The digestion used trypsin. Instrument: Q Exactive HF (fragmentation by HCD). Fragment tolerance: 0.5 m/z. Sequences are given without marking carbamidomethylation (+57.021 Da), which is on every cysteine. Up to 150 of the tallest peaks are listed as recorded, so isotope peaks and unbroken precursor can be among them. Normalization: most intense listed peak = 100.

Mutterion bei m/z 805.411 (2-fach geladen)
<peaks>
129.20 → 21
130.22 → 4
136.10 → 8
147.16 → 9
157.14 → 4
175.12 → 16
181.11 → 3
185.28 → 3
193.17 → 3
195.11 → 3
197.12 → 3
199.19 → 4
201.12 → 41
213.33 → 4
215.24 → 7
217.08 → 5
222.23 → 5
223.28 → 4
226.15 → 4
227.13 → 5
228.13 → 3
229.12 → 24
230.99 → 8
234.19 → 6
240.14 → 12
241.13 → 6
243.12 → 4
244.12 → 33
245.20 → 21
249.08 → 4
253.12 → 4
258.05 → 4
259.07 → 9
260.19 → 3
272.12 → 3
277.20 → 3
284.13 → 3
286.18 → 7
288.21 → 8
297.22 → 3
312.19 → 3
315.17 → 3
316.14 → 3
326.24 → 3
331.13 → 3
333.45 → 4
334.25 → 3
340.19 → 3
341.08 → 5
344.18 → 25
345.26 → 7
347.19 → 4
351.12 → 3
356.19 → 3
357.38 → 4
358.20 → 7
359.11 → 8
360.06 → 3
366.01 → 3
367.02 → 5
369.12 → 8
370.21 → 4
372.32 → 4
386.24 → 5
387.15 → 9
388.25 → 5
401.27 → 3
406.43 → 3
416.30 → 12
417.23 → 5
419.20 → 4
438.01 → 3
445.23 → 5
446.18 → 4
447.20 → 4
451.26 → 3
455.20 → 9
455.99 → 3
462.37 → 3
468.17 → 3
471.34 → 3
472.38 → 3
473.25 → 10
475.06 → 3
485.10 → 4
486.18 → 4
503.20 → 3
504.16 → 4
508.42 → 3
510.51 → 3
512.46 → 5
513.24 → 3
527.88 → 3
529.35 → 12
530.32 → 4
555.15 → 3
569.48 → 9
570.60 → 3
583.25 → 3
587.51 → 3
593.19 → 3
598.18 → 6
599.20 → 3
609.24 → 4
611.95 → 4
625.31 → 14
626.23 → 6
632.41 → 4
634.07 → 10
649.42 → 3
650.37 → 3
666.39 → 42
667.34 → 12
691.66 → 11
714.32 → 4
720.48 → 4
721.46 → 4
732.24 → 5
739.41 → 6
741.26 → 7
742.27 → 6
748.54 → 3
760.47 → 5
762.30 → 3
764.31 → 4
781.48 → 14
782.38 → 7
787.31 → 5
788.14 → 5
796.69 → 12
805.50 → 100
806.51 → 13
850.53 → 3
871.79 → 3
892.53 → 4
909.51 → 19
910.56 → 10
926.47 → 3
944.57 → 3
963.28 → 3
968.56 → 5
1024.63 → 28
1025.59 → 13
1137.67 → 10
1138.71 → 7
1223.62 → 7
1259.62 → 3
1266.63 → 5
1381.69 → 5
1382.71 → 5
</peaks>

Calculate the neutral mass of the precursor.
1608.807 Da, where the mass equals 2 times (m/z − 1.00728).

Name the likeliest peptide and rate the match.
DLDELDKDHLQLR
Conf.: confident, 99%

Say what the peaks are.
157.14	y1-H2O+
175.12	y1+
201.12	a2+
229.12	b2+
288.21	y2+
326.24	b3-H2O+
344.18	b3+
416.30	y3+
445.23	a4+
455.20	b4-H2O+
473.25	b4+
529.35	y4+
530.32	y4+ isotope
569.48	y9++
634.07	y10++
649.42	y5-NH3+
666.39	y5+
667.34	y5+ isotope
781.48	y6+
782.38	y6+ isotope
796.69	prec-H2O++
892.53	y7-NH3+
909.51	y7+
910.56	y7+ isotope
926.47	b8-H2O+
944.57	b8+
1024.63	y8+
1025.59	y8+ isotope
1137.67	y9+
1138.71	y9+ isotope
1266.63	y10+
1381.69	y11+
1382.71	y11+ isotope

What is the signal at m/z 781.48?
The m/z 781.48 peak is y6+, meaning the last 6 residues (DHLQLR), charge 1+.

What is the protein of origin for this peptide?
Nesprin-2 (SYNE2, Q8WXH0), residues 355 to 367.